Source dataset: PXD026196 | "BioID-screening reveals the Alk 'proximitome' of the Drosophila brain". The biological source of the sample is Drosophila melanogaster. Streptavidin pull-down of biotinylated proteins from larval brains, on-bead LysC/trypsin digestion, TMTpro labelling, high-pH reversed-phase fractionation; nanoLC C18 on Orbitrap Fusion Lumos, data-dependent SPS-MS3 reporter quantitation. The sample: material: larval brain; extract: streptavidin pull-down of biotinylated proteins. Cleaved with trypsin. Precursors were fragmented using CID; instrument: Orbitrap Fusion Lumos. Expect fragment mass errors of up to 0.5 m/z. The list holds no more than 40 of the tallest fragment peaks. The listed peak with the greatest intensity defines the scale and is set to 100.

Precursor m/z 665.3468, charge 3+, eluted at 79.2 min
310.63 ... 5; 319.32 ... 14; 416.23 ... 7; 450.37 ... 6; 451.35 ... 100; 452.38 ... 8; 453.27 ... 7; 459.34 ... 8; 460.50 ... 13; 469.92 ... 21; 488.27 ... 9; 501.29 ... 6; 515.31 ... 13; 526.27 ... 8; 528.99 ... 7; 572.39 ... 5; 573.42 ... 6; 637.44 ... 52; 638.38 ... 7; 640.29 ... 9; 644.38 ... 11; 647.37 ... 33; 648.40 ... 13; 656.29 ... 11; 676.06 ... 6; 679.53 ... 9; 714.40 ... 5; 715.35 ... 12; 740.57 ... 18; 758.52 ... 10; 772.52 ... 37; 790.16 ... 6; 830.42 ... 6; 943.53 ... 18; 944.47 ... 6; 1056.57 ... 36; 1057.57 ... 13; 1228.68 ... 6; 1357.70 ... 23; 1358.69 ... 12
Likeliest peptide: MGQVVEADILGDEWK[TMTpro] (very strong)
Elemental formula: C82[13C]7H141N19[15N]2O28S
Error: +1.7 ppm
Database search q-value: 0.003
Neutral mass: 1993.019 Da
Ion assignments: y1 = 451.35 | y2 = 637.44 | y2++ = 319.32 | y5++ = 469.92 | y6++ = 526.27 | y8++ = 640.29 | y9++ = 676.06 | y10++ = 740.57 | y11++ = 790.16 | b4 = 416.23 | b5 = 515.31 | b6 = 644.38 | b7 = 715.35 | b8 = 830.42 | b9 = 943.53 | b10 = 1056.57 | b10++ = 528.99 | b12 = 1228.68 | b13 = 1357.70 | b13++ = 679.53 | b14++ = 772.52 | y1 isotope = 452.38 | y2 isotope = 638.38 | b9 isotope = 944.47 | b10 isotope = 1057.57 | b13 isotope = 1358.69